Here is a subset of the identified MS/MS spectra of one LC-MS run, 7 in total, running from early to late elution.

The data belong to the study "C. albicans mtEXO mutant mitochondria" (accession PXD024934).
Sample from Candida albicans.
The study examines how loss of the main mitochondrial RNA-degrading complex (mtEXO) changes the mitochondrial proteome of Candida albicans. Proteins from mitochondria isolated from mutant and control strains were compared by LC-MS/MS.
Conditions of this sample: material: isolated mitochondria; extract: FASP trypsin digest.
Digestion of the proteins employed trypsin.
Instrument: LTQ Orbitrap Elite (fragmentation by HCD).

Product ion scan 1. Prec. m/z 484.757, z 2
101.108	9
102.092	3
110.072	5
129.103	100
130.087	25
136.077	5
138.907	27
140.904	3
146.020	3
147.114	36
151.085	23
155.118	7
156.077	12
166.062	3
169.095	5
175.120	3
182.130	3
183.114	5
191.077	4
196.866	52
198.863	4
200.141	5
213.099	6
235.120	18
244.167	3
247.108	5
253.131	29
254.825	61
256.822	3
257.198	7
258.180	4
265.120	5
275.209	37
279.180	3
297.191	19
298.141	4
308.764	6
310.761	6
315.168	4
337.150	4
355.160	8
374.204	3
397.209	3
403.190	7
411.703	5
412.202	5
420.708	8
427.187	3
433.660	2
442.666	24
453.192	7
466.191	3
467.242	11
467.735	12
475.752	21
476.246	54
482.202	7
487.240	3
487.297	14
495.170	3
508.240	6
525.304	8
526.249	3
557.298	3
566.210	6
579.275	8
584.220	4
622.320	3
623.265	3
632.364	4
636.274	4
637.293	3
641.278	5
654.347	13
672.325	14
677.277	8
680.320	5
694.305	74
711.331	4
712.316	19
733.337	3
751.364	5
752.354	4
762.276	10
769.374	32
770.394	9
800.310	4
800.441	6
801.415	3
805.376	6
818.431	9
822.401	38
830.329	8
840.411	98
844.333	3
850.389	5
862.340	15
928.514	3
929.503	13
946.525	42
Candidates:
- KADELDKK, carrying a sodium ion in place of a proton (+21.982 Da) at an undetermined site | 90%
Interpreted peaks: 147.11: y1 +K, 275.21: y2 +K, 654.35: y5 +E(+21.98)LD, 769.37: y6 +D, 840.41: y7 +A, 420.71: y7++, 200.14: b2 +KA, 315.17: b3 +D, 466.19: b4 +E(+21.98), 579.28: b5 +L, 694.31: b6 +D, 822.40: b7 +K, 411.70: b7++, 129.10: y1-H2O, 130.09: y1-NH3, 257.20: y2-H2O, 258.18: y2-NH3, 751.36: y6-H2O, 752.35: y6-NH3, 182.13: b2-H2O, 183.11: b2-NH3, 298.14: b3-NH3, 677.28: b6-NH3, 805.38: b7-NH3, 403.19: b7-NH3++, 101.11: a1, 475.75: prec-H2O++, 476.25: prec-NH3++, 495.17: int(DE(+21.98)LD), 508.24: int(E(+21.98)LDK), 412.20: b7++ 13C

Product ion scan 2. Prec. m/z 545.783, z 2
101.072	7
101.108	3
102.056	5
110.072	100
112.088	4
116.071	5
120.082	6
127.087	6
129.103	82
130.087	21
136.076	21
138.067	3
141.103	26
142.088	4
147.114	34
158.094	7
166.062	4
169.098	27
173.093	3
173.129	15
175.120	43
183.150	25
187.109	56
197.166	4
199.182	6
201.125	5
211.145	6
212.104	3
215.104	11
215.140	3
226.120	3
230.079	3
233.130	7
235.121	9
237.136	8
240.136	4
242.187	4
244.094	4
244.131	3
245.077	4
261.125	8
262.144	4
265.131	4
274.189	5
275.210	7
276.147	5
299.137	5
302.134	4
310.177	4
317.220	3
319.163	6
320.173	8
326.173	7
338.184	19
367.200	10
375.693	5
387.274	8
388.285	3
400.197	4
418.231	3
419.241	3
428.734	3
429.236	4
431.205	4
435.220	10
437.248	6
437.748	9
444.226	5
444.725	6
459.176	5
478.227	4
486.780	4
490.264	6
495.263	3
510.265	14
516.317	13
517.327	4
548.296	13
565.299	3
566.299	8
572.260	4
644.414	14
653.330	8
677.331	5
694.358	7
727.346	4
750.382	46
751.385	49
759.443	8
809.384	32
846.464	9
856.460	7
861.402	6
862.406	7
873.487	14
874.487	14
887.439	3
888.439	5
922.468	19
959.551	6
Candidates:
- APIDQAQGYK | 99%
PTMs: none
Calculated mass: 1089.5455 Da
Explained intensity: 31%
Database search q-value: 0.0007
Protein: Glycine cleavage system P protein (GCV2, A0A1D8PE97)
Residues: 565-574
Interpreted peaks: 147.11: y1 +K, 310.18: y2 +Y, 367.20: y3 +G, 495.26: y4 +Q, 566.30: y5 +A, 694.36: y6 +Q, 809.38: y7 +D, 922.47: y8 +I, 510.27: y9++ +P, 169.10: b2 +AP, 129.10: y1-H2O, 130.09: y1-NH3, 478.23: y4-NH3, 677.33: y6-NH3, 141.10: a2, 326.17: int(PID), 653.33: int(PIDQAQ), 101.07: immonium Q, 101.11: immonium K, 136.08: immonium Y

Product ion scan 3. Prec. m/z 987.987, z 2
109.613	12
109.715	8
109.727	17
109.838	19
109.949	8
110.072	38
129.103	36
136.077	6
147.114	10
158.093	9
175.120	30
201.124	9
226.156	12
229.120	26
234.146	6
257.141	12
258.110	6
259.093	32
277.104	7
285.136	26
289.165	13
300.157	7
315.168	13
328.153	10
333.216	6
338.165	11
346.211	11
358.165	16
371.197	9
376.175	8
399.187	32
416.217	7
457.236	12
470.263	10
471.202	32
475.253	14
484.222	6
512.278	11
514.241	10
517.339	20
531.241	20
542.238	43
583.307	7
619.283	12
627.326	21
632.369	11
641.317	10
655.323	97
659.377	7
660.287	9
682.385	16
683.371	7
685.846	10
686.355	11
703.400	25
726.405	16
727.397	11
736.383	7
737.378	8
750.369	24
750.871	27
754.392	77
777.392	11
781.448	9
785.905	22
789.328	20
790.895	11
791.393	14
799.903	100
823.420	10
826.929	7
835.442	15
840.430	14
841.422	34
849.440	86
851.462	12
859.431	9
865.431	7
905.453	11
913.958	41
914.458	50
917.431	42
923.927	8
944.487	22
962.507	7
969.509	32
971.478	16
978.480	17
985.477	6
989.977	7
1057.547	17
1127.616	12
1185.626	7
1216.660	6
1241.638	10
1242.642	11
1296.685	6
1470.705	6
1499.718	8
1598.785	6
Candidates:
- KGETDEEKPKVEEVVEE picked at isotope +1 | 99%
PTMs: none
Calculated mass: 1972.9477 Da
Explained intensity: 40%
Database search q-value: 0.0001
Protein: Glucose-signaling factor 2 (CAALFM_C100210CA, A0A1D8PC56)
Residues: 368-384
Interpreted peaks: 277.10: y2 +EE, 376.18: y3 +V, 1057.55: y9, 1185.63: y10 +K, 315.17: b3 +KGE, 416.22: b4 +T, 531.24: b5 +D, 660.29: b6 +E, 789.33: b7 +E, 917.43: b8 +K, 1241.64: b11 +PKV, 685.85: b12++ +E, 1499.72: b13 +E, 750.37: b13++, 1598.79: b14 +V, 799.90: b14++, 849.44: b15++ +V, 913.96: b16++ +E, 259.09: y2-H2O, 358.17: y3-H2O, 457.24: y4-H2O, 1296.69: y11-H2O, 399.19: b4-NH3, 790.90: b14-H2O++, 791.39: b14-NH3++, 840.43: b15-H2O++, 905.45: b16-NH3++, 978.48: prec-H2O++, 583.31: int(PKVEE), 682.39: int(PKVEEV), 750.87: b13++ 13C, 914.46: b16++ 13C, 1242.64: b11 13C

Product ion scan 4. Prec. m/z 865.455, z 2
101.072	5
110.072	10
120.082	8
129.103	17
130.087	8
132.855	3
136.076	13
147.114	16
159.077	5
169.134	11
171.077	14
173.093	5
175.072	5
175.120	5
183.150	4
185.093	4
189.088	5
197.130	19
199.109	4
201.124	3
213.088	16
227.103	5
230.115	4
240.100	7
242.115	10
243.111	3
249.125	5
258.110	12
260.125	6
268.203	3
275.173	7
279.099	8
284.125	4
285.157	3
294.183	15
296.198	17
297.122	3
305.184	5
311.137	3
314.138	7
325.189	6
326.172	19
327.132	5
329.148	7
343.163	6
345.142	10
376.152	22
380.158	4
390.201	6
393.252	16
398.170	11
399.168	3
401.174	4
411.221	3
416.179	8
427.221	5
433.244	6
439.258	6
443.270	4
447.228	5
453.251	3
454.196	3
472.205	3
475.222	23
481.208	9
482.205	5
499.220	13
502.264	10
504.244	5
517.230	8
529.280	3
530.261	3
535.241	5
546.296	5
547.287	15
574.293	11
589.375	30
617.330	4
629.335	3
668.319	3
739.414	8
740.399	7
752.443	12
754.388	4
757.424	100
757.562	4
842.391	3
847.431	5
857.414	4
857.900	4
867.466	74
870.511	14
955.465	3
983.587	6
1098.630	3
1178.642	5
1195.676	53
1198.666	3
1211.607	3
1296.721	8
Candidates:
- SSTSATPDIIPINQGTK | 99%
PTMs: none
Calculated mass: 1728.8894 Da
Explained intensity: 42%
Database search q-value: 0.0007
Protein: inorganic diphosphatase (CAALFM_C109440WA, Q5APF8)
Residues: 35-51
Interpreted peaks: 147.11: y1 +K, 305.18: y3 +GT, 433.24: y4 +Q, 547.29: y5 +N, 757.42: y7 +PI, 870.51: y8 +I, 983.59: y9 +I, 1098.63: y10 +D, 1195.68: y11 +P, 1296.72: y12 +T, 175.07: b2 +SS, 535.24: b6, 129.10: y1-H2O, 130.09: y1-NH3, 529.28: y5-H2O, 530.26: y5-NH3, 739.41: y7-H2O, 740.40: y7-NH3, 1178.64: y11-NH3, 258.11: b3-H2O, 345.14: b4-H2O, 416.18: b5-H2O, 517.23: b6-H2O, 842.39: b9-H2O, 242.12: int(TSA-H2O), 260.13: int(TSA), 314.14: int(TPD), 325.19: int(PIN), 326.17: int(PDI), 427.22: int(TPDI), 439.26: int(PDII), 453.25: int(PINQ), 101.07: immonium Q

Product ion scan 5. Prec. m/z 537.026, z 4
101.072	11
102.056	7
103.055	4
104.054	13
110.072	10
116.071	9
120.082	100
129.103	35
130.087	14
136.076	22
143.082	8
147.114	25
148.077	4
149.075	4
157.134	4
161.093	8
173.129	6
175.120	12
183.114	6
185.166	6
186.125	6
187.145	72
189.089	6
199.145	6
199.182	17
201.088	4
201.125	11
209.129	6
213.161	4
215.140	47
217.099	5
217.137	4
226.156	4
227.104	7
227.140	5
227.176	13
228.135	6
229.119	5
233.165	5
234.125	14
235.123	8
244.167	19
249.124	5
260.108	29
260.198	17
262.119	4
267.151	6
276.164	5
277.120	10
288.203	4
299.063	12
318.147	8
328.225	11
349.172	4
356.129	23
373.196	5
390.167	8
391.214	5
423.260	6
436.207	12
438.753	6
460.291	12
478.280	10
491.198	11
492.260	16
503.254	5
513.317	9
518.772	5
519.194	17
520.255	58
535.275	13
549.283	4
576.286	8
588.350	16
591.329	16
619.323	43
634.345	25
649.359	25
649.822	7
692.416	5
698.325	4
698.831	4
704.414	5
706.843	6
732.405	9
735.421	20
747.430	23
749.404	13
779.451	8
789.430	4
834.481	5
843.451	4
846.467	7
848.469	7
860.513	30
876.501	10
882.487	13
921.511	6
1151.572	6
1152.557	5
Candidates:
- RFSEVLNFDDSGKPEYLK picked at isotope +1 | 99%
PTMs: none
Calculated mass: 2143.0586 Da
Explained intensity: 38%
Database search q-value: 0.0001
Protein: Peroxisomal hydratase-dehydrogenase-epimerase (FOX2, A0A1D8PJ13)
Residues: 270-287
Interpreted peaks: 147.11: y1 +K, 260.20: y2 +L, 423.26: y3 +Y, 649.36: y5 +PE, 834.48: y7 +GK, 921.51: y8 +S, 518.77: y9++ +D, 1151.57: y10 +D, 576.29: y10++, 649.82: y11++ +F, 706.84: y12++ +N, 391.21: b3 +RFS, 520.26: b4 +E, 619.32: b5 +V, 732.41: b6 +L, 129.10: y1-H2O, 130.09: y1-NH3, 535.28: y4-NH3, 698.33: y12-NH3++, 492.26: a4, 591.33: a5, 704.41: a6, 390.17: int(PEY), 503.25: int(PEYL), 102.06: immonium E, 120.08: immonium F, 136.08: immonium Y, 698.83: y12-NH3++ 13C

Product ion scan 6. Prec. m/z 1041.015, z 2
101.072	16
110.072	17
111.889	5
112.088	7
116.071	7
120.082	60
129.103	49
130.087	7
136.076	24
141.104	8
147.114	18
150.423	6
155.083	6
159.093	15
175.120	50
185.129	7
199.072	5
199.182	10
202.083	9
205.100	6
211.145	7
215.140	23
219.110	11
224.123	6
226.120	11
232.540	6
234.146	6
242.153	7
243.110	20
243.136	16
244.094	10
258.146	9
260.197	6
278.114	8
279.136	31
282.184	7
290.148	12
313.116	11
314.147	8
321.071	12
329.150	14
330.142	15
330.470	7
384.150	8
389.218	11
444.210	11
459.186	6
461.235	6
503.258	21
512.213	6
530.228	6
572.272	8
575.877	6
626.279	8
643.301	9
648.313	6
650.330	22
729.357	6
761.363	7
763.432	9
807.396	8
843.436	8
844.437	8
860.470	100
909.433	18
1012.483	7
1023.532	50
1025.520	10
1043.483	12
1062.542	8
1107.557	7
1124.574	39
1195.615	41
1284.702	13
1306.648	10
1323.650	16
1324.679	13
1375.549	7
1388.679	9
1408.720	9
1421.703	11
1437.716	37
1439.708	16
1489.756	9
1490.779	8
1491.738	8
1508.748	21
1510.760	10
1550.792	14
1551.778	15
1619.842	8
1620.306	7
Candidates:
- IESNQANQATYPLFNVDR picked at isotope +1 | 99%
PTMs: none
Calculated mass: 2079.0021 Da
Explained intensity: 54%
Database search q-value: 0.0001
Protein: Uncharacterized protein (NUE2, A0A1D8PD60)
Residues: 332-349
Interpreted peaks: 175.12: y1 +R, 290.15: y2 +D, 389.22: y3 +V, 503.26: y4 +N, 650.33: y5 +F, 860.47: y7 +PL, 1023.53: y8 +Y, 1124.57: y9 +T, 1195.62: y10 +A, 1437.72: y12 +NQ, 1508.75: y13 +A, 243.14: b2 +IE, 444.21: b4 +SN, 572.27: b5 +Q, 643.30: b6 +A, 843.44: y7-NH3, 1107.56: y9-NH3, 1306.65: y11-NH3, 1491.74: y13-NH3, 626.28: b6-NH3, 215.14: a2, 202.08: int(SN), 211.15: int(PL), 243.11: int(NQ), 314.15: int(NQA), 329.15: int(NVD), 330.14: int(SNQ), 459.19: int(ESNQ), 101.07: immonium Q, 112.09: immonium R-NH3, 120.08: immonium F, 136.08: immonium Y, 844.44: y7-NH3 13C

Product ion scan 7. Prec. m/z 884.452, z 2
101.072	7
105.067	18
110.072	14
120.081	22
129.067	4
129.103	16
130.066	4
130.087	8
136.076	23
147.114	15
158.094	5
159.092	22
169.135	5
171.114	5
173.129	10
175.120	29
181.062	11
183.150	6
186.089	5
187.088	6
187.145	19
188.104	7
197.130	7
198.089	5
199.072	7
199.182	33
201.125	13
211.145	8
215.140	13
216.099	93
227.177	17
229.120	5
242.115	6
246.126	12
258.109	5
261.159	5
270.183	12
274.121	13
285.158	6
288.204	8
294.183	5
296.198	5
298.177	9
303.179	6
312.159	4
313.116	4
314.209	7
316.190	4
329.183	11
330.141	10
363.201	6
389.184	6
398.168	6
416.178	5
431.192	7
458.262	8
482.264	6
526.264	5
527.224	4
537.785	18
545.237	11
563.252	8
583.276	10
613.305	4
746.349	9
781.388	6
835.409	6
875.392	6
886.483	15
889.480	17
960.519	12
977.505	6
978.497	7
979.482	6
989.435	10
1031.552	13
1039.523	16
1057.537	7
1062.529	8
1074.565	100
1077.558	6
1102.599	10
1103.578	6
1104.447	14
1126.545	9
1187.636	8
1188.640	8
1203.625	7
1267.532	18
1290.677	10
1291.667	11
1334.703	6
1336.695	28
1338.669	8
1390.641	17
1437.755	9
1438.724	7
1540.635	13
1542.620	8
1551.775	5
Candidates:
- SQNTPLSPSELMATYK picked at isotope +1 | 90%
PTMs: none
Calculated mass: 1765.8557 Da
Explained intensity: 26%
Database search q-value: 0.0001
Protein: Bifunctional AP-4-A phosphorylase/ADP sulfurylase (APA2, A0A1D8PQ57)
Residues: 137-152
Interpreted peaks: 147.11: y1 +K, 482.26: y4 +ATY, 613.31: y5 +M, 1039.52: y9, 1126.55: y10 +S, 1336.70: y12 +PL, 1437.76: y13 +T, 1551.78: y14 +N, 216.10: b2 +SQ, 330.14: b3 +N, 431.19: b4 +T, 129.10: y1-H2O, 130.09: y1-NH3, 198.09: b2-H2O, 199.07: b2-NH3, 313.12: b3-NH3, 1338.67: b13-H2O, 188.10: a2, 298.18: int(PLS), 101.07: immonium Q, 136.08: immonium Y